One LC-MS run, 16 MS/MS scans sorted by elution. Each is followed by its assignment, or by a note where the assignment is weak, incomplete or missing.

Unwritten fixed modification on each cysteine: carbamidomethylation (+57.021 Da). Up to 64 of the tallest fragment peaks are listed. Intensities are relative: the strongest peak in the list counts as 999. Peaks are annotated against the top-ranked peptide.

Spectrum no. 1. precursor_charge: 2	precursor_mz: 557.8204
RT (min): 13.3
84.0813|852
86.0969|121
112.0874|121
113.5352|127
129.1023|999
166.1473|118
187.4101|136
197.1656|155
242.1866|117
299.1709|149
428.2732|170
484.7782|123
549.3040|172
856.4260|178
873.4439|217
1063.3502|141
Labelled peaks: imm K-NH3 84.0813; imm L/I 86.0969; imm R-NH3 112.0874; b2 242.1866; y3 428.2732; parent-NH3²⁺ 549.3040; y8-NH3 856.4260; y8 873.4439
Candidate peptides:
  KISGTAERPR (confidence 60%)
  something unlisted (confidence 40%)

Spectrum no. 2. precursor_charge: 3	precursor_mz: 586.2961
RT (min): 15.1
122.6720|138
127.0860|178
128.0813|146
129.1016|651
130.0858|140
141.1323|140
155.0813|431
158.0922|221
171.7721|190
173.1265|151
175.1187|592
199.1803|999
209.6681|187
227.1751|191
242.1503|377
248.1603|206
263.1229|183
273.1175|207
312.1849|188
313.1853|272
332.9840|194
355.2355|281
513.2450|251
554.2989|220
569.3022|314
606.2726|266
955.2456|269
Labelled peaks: none
Candidate peptides: unidentified

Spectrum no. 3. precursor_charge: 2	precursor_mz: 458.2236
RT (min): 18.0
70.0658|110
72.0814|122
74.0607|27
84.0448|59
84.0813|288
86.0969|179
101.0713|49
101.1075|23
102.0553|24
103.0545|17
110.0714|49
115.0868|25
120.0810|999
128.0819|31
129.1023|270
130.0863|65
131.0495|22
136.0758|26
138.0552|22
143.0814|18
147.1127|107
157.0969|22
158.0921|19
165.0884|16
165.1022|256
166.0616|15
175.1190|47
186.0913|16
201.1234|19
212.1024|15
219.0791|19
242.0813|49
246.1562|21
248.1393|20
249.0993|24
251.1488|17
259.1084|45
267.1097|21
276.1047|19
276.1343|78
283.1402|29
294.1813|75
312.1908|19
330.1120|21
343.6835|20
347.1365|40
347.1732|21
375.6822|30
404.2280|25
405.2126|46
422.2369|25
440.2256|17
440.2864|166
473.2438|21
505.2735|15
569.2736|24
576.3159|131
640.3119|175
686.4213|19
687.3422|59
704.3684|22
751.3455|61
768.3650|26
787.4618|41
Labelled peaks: imm Q-NH3 84.0448; imm K-NH3 84.0813; imm Q 101.0713; imm K 101.1075; imm F 120.0810; y1-H2O 129.1023; y1-NH3 130.0863; y1 147.1127; internal AM(+15.99) 219.0791; a2 248.1393; b2-NH3 259.1084; b2 276.1343; y2 294.1813; internal QAM(+15.99) 347.1365; b3 347.1732; y3-H2O 404.2280; y3-NH3 405.2126; y3 422.2369; y4-CH4SO 505.2735; y4 569.2736; y5-CH4SO 576.3159; y5 640.3119; y6-CH4SO 704.3684; y6-NH3 751.3455; y6 768.3650
Candidate peptides:
  FQAM(+15.99)QFK (confidence 99%)
Modifications: oxidation on M4
Precursor error: +0.7 ppm
Share of listed intensity explained: 62%
Order taken from the database: none

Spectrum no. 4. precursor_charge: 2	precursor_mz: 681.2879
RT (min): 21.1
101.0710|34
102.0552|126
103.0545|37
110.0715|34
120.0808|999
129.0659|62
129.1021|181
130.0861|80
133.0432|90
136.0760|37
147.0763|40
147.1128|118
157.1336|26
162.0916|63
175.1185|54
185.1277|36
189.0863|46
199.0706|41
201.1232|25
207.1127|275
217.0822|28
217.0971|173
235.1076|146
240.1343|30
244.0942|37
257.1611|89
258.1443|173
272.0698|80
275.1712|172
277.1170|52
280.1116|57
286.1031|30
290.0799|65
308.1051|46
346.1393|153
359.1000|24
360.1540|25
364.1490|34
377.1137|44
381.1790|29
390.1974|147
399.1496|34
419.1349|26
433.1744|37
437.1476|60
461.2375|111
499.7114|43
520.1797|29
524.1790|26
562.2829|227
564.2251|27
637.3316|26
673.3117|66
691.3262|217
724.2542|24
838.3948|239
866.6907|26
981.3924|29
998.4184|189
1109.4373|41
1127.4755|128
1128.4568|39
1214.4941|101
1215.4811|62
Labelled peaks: imm Q 101.0710; imm E 102.0552; imm F 120.0808; y1-H2O 129.1021; y1-NH3 130.0861; imm C(cam) 133.0432; y1 147.1128; internal SE-CO 189.0863; internal SE-H2O 199.0706; a2 207.1127; internal SE 217.0822; b2-H2O 217.0971; b2 235.1076; internal DQ 244.0942; y2-H2O 257.1611; y2-NH3 258.1443; internal EC-H2O 272.0698; y2 275.1712; internal FE 277.1170; internal CF-CO 280.1116; internal EC 290.0799; internal CF 308.1051; b3-H2O 346.1393; internal SEC-H2O 359.1000; b3 364.1490; internal SEC 377.1137; y3 390.1974; internal ECF-H2O 419.1349; internal ECF 437.1476; y4 461.2375; y8²⁺ 499.7114; b4 524.1790; y5 562.2829; y6-H2O 673.3117; y6 691.3262; y7 838.3948; y8-NH3 981.3924; y8 998.4184; y9-H2O 1109.4373; y9 1127.4755; y10 1214.4941; b10 1215.4811
Candidate peptides:
  FSECFETADQK (confidence 99%)
Modifications: only the fixed ones
Precursor error: +0.5 ppm
Share of listed intensity explained: 87%
Order taken from the database: none

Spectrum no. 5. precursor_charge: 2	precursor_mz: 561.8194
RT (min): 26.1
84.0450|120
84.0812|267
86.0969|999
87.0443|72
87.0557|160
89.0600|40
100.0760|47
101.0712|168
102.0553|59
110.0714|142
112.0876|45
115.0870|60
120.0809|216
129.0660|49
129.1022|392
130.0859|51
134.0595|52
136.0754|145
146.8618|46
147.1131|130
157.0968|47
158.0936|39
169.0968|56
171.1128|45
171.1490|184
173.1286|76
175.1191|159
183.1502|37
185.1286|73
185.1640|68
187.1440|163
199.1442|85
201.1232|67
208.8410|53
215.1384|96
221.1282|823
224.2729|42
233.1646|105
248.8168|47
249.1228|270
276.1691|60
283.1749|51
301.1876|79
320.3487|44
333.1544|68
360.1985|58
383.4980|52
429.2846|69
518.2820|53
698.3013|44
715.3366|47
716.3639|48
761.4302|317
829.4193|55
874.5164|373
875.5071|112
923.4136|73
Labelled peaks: imm Q-NH3 84.0450; imm K-NH3 84.0812; imm L/I 86.0969; imm Q 101.0712; imm F 120.0809; y1-H2O 129.1022; y1-NH3 130.0859; y1 147.1131; internal LG 171.1128; a2 221.1282; b2 249.1228; internal FK 276.1691; y3-H2O 283.1749; y3 301.1876; internal GQF 333.1544; y4 429.2846; y7 761.4302; y8 874.5164
Candidate peptides:
  TFLGQFKGPK (confidence 80%)
  something unlisted (confidence 20%)

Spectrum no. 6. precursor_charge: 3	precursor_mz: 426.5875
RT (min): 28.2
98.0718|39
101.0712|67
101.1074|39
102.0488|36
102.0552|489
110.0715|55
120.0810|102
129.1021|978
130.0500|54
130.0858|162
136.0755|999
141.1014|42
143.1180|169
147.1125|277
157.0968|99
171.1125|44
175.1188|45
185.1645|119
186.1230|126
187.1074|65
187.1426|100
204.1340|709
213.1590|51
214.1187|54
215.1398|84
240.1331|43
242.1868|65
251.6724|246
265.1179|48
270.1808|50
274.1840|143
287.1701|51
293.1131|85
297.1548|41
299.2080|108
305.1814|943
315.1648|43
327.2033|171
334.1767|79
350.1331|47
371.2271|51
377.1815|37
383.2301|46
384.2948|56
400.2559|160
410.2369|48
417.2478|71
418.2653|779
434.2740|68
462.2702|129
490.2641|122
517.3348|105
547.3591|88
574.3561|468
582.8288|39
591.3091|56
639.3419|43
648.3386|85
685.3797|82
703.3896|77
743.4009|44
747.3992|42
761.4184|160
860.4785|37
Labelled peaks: imm K 101.1074; imm E 102.0552; y1-H2O 129.1021; y1-NH3 130.0858; imm Y 136.0755; b3-H2O²⁺ 141.1014; internal GL-CO 143.1180; y1 147.1125; internal GV 157.0968; internal GL 171.1125; internal VL-CO 185.1645; y2-H2O 186.1230; y2-NH3 187.1074; internal LT-CO 187.1426; y2 204.1340; internal VL 213.1590; internal LT 215.1398; b2 242.1868; internal YE-CO 265.1179; internal GVL 270.1808; y3-H2O 287.1701; internal YE 293.1131; b3 299.2080; y3 305.1814; internal GLY 334.1767; internal YEG 350.1331; internal GVLT 371.2271; y4-H2O 400.2559; y4 418.2653; internal KGLY 462.2702; y5 517.3348; y6 574.3561; y11²⁺ 582.8288; y7-H2O 685.3797; y7 703.3896; b7-H2O 743.4009; b7 761.4184; b8 860.4785
Candidate peptides:
  IKGLYEGVLTGK (confidence 98%)
Modifications: none
Precursor error: +1.2 ppm
Share of listed intensity explained: 81%
Order taken from the database: L4-Y5

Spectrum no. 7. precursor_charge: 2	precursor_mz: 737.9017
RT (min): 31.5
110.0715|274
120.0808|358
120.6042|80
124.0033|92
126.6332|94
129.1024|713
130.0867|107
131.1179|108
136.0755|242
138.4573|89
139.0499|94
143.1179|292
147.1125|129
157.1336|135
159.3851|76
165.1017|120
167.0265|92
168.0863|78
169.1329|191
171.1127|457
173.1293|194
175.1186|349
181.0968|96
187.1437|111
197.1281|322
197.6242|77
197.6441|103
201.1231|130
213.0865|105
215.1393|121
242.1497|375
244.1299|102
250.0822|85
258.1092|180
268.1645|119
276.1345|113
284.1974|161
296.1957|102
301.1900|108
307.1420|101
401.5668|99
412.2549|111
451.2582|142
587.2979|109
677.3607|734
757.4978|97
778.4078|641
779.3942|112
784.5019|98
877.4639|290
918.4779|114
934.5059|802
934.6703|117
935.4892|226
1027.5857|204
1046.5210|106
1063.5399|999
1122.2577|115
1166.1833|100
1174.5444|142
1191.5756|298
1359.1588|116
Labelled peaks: imm Y 136.0755; a2 143.1179; b2 171.1127; internal VT-CO 173.1293; y1 175.1186; internal VT 201.1231; internal LQ 242.1497; internal QE 258.1092; b3 284.1974; b4 412.2549; y10-H2O²⁺ 587.2979; y5 677.3607; y6 778.4078; y8 934.5059; y9-NH3 1046.5210; y9 1063.5399
Candidate peptides:
  VALQEGVTPEYIR (confidence 99%)
Modifications: none
Precursor error: +4.1 ppm
Share of listed intensity explained: 47%
Order taken from the database: V1-A2, G6-V7, P9-I12

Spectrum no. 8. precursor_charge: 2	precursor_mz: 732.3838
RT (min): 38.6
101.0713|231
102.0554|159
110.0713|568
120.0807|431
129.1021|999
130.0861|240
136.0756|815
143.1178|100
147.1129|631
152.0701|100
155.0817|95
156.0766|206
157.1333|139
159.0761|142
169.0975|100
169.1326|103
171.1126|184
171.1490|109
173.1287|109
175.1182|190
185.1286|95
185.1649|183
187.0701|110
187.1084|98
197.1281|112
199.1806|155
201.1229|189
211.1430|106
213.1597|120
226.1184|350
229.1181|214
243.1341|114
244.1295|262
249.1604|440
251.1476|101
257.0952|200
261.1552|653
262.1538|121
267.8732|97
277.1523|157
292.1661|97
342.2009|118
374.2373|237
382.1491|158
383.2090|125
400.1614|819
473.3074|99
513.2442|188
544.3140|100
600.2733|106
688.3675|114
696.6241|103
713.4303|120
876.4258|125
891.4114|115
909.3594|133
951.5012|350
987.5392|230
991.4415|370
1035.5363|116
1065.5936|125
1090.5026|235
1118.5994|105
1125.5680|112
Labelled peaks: imm H 110.0713; imm F 120.0807; y1-H2O 129.1021; y1-NH3 130.0861; imm Y 136.0756; y1 147.1129; internal LS-CO 173.1287; internal VI-CO 185.1649; internal LS 201.1229; internal VI 213.1597; internal LD 229.1181; y2-NH3 244.1295; internal YL-CO 249.1604; internal HL 251.1476; y2 261.1552; internal YL 277.1523; y3 374.2373; b3-H2O 382.1491; b3 400.1614; y4 473.3074; b4 513.2442; b5 600.2733; b7 876.4258; y8 951.5012; b8 991.4415; b9 1090.5026
Candidate peptides:
  FDHLSYLDVINK (confidence 99%)
Modifications: none
Precursor error: +5.1 ppm
Share of listed intensity explained: 63%
Order taken from the database: F1-H3, Y6-L7

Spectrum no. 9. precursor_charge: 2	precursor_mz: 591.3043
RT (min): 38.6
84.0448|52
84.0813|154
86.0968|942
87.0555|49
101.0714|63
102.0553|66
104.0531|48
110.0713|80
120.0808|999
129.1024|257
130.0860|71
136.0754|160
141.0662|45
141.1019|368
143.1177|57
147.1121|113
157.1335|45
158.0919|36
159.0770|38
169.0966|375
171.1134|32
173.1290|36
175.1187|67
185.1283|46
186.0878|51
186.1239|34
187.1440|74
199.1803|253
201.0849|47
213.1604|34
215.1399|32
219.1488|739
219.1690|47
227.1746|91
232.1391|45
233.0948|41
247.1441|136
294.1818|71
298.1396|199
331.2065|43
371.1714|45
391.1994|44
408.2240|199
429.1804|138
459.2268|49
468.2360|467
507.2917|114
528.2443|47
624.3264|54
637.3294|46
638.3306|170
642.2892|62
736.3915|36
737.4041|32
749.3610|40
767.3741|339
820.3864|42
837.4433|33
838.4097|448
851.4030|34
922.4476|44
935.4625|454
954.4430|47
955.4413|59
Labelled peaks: imm E-H2O 84.0448; imm K-NH3 84.0813; imm N 87.0555; imm E 102.0553; imm M 104.0531; imm F 120.0808; y1-H2O 129.1024; y1-NH3 130.0860; internal PA-CO 141.1019; y1 147.1121; internal PA 169.0966; internal AE 201.0849; a2 219.1488; b2 247.1441; y2 294.1818; internal PAE 298.1396; y3-NH3 391.1994; y3 408.2240; internal PAEM 429.1804; y8-H2O²⁺ 459.2268; y8²⁺ 468.2360; y4 507.2917; internal PAEMV 528.2443; y5 638.3306; internal PAEMVN 642.2892; y6-H2O 749.3610; y6 767.3741; y7 838.4097; y8 935.4625
Candidate peptides:
  FVPAEMVNFK (confidence 99%)
Modifications: none
Precursor error: -0.9 ppm
Share of listed intensity explained: 69%
Order taken from the database: F1-V2

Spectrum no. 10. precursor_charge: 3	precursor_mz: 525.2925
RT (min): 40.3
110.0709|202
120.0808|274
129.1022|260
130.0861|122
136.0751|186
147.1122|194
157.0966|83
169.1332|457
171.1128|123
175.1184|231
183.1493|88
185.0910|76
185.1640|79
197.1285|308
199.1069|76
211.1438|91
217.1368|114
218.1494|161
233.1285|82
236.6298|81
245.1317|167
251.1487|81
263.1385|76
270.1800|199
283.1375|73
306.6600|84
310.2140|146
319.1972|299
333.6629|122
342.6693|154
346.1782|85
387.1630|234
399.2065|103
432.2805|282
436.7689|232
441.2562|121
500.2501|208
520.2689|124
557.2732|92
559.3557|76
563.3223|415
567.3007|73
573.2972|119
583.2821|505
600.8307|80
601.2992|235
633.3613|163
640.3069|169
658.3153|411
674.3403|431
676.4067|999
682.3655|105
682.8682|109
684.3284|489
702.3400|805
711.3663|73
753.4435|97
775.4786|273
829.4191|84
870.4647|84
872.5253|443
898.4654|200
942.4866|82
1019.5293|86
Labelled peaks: y1-H2O 129.1022; y1-NH3 130.0861; y1 147.1122; internal PV-CO 169.1332; internal TP-CO 171.1128; internal PV 197.1285; internal TP 199.1069; internal LM-CO 217.1368; y2 218.1494; internal LM 245.1317; internal PVL 310.2140; y3 319.1972; b6-H2O²⁺ 342.6693; internal MLT 346.1782; b3 387.1630; y4 432.2805; y8²⁺ 436.7689; internal PVLM 441.2562; b4 500.2501; y5 563.3223; a5 573.2972; b5-H2O 583.2821; b5 601.2992; y6 676.4067; b6-H2O 684.3284; b6 702.3400; y7 775.4786; a8 870.4647; y8 872.5253; b8 898.4654
Candidate peptides:
  DRDITTPVLMLTAK (confidence 99%)
Modifications: none
Precursor error: +0.7 ppm
Share of listed intensity explained: 65%
Order taken from the database: D1-D3

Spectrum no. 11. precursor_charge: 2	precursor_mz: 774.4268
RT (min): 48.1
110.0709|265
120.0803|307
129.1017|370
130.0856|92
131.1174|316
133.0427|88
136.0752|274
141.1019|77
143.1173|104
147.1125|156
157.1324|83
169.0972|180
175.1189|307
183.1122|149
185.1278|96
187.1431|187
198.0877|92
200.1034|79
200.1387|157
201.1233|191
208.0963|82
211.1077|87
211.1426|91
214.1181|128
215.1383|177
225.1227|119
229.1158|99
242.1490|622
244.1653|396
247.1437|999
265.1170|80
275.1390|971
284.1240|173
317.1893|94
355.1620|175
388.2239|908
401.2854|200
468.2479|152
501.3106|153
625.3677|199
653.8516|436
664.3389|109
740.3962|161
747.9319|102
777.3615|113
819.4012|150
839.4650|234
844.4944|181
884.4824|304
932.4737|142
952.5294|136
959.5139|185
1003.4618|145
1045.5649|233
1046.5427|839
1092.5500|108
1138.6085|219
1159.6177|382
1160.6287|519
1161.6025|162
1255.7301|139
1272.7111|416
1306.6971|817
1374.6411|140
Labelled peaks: imm H 110.0709; y1-H2O 129.1017; y1-NH3 130.0856; y1 147.1125; b2-NH3 225.1227; b2 242.1490; internal PAD 284.1240; internal PADA 355.1620; internal PADAI 468.2479; y5 625.3677; y12²⁺ 653.8516; y6 740.3962; y7 839.4650; y10 1138.6085; y12 1306.6971
Candidate peptides:
  LQPADAIVDHLLDK (confidence 99%)
Modifications: none
Precursor error: +2.3 ppm
Share of listed intensity explained: 26%
Order taken from the database: L1-Q2, P3-A4, D5-I7, H10-D13

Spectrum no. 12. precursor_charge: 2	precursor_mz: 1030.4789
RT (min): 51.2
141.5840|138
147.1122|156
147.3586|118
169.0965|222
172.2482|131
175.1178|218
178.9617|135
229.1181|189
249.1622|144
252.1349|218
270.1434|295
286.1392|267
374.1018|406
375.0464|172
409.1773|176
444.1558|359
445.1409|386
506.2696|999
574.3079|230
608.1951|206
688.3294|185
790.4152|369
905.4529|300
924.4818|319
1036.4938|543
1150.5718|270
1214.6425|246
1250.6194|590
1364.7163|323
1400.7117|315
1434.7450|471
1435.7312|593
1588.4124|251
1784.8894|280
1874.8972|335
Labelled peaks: none
Candidate peptides: unknown

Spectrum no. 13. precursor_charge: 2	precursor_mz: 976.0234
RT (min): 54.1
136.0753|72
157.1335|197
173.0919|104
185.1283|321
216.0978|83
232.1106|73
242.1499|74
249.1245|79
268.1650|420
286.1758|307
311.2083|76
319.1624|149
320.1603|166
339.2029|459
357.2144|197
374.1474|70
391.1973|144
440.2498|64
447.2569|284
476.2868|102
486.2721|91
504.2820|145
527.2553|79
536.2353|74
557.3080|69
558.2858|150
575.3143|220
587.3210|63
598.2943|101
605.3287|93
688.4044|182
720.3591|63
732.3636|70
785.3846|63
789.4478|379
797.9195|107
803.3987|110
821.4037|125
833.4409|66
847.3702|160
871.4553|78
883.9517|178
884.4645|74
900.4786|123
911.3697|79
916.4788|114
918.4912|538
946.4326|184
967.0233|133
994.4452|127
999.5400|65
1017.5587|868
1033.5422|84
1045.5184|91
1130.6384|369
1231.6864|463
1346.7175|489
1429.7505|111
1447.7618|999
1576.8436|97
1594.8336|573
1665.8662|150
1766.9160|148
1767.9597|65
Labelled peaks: a2 157.1335; internal TA 173.0919; b2 185.1283; internal LQ 242.1499; internal FT 249.1245; b3-H2O 268.1650; b3 286.1758; y3 319.1624; internal TAF 320.1603; b4-H2O 339.2029; b4 357.2144; y4 447.2569; a5 476.2868; b5-H2O 486.2721; b5 504.2820; y5-H2O 557.3080; y5-NH3 558.2858; y5 575.3143; b6-H2O 587.3210; b6 605.3287; y6 688.4044; b7 720.3591; y7 789.4478; y14²⁺ 797.9195; b8-H2O 803.3987; b8 821.4037; y15²⁺ 833.4409; y8-H2O 900.4786; b9-H2O 916.4788; y8 918.4912; parent-H2O²⁺ 967.0233; y9-H2O 999.5400; y9 1017.5587; y10 1130.6384; y11 1231.6864; y12 1346.7175; y13-H2O 1429.7505; y13 1447.7618; y14 1594.8336; y15 1665.8662; y16 1766.9160
Candidate peptides:
  ALTAFTDTIVETLQKGDK (confidence 99%)
Modifications: none
Precursor error: +0.7 ppm
Share of listed intensity explained: 82%
Order taken from the database: A1-L2, G16-K18

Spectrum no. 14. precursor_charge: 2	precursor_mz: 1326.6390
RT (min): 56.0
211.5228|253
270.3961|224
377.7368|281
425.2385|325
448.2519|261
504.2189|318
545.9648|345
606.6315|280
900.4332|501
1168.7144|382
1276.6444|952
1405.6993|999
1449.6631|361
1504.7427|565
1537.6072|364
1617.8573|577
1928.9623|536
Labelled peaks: internal PDVL 425.2385; y4 448.2519; y12 1276.6444; y13 1405.6993; y14 1504.7427; y15 1617.8573; y18 1928.9623
Candidate peptides:
  IYGENM(+15.99)PDVLVEPTTTEEVAAVMK (confidence 90%)
Modifications: oxidation on M6
Precursor error: -2.9 ppm
Share of listed intensity explained: 56%
Order taken from the database: I1-M6, P7-V9, P13-A20, A21-K24

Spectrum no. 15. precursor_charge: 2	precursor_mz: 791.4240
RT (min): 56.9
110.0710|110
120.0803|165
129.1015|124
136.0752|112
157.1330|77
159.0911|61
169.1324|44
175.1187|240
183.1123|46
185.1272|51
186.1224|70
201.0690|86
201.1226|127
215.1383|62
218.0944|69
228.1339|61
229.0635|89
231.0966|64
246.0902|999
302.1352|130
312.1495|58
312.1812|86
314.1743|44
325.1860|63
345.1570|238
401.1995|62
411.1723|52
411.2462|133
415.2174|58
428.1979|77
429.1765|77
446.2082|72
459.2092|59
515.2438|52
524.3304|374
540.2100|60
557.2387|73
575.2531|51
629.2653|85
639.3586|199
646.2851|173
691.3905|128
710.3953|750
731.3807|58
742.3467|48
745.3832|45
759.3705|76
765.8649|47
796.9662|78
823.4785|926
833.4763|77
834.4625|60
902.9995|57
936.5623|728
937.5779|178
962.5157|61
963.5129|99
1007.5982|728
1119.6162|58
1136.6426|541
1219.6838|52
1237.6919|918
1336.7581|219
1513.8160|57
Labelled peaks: imm H 110.0710; internal AL-CO 157.1330; y1 175.1187; internal VT-H2O 183.1123; internal AL 185.1272; internal VT 201.1226; a2 218.0944; b2-NH3 229.0635; internal TE 231.0966; b2 246.0902; internal TEA 302.1352; y2 312.1812; b3 345.1570; y3 411.2462; internal TEAL 415.2174; b4-H2O 428.1979; b4-NH3 429.1765; b4 446.2082; y4 524.3304; b5-H2O 557.2387; b5 575.2531; b6-NH3 629.2653; y5 639.3586; b6 646.2851; y6 710.3953; a7 731.3807; b7-NH3 742.3467; b7 759.3705; y7 823.4785; y8 936.5623; y9 1007.5982; y10-NH3 1119.6162; y10 1136.6426; y11-H2O 1219.6838; y11 1237.6919; y12 1336.7581
Candidate peptides:
  MNVTEALIADIVHR (confidence 99%)
Modifications: none
Precursor error: -0.6 ppm
Share of listed intensity explained: 81%
Order taken from the database: M1-N2

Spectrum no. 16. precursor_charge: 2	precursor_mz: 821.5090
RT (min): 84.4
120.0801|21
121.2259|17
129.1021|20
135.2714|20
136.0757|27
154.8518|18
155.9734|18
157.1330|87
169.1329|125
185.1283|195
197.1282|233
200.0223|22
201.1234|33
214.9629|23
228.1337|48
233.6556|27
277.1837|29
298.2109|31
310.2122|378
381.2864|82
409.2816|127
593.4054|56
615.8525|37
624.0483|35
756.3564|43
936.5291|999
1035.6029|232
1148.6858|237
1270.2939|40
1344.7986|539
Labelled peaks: imm F 120.0801; a2 157.1330; internal PV-CO 169.1329; b2 185.1283; internal PV 197.1282; b3 298.2109; internal IPV 310.2122; internal PVLV 409.2816; y8 936.5291; y9 1035.6029; y10 1148.6858; y12 1344.7986
Candidate peptides:
  ALIPVLVPLFVSAFR (confidence 90%)
Modifications: none
Precursor error: +1.0 ppm
Share of listed intensity explained: 84%
Order taken from the database: A1-L2, P4-V5, P8-R15

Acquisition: The study's record names Anaerostipes caccae and Pseudoramibacter alactolyticus. Sample conditions: material: cells; time: mid-exponential phase. Enzymatic digestion was performed using trypsin. These are HCD spectra acquired on Q Exactive.